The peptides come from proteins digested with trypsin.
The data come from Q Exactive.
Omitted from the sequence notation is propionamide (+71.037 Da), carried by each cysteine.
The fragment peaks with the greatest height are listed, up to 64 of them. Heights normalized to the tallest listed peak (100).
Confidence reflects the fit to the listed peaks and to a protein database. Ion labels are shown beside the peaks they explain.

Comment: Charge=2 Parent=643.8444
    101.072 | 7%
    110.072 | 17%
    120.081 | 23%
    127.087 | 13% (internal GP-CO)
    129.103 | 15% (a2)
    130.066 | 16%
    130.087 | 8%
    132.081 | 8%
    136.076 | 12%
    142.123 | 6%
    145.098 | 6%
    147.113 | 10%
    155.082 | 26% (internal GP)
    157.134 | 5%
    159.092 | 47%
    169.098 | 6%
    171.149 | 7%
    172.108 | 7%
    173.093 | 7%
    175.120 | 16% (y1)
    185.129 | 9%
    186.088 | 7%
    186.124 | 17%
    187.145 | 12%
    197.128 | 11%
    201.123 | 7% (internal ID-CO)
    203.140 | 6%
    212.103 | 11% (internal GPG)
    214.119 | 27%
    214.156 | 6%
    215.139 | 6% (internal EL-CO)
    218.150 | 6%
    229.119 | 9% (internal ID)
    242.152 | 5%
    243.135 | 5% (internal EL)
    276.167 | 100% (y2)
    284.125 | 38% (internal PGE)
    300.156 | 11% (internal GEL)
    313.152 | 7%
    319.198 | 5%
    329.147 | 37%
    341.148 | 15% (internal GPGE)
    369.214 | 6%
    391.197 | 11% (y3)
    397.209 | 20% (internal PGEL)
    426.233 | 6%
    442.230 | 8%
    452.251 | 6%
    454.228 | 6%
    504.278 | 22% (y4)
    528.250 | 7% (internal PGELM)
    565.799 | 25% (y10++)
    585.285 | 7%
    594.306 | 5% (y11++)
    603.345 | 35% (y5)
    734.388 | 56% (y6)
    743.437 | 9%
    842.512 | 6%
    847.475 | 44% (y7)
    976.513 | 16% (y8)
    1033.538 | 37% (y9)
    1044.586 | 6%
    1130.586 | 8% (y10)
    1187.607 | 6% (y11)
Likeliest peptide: VGPGELMVIDTR
Probability: 99%
Elemental formula: C55H95N15O18S; Error: +3.3 ppm; Cleavages seen: 11 of 11; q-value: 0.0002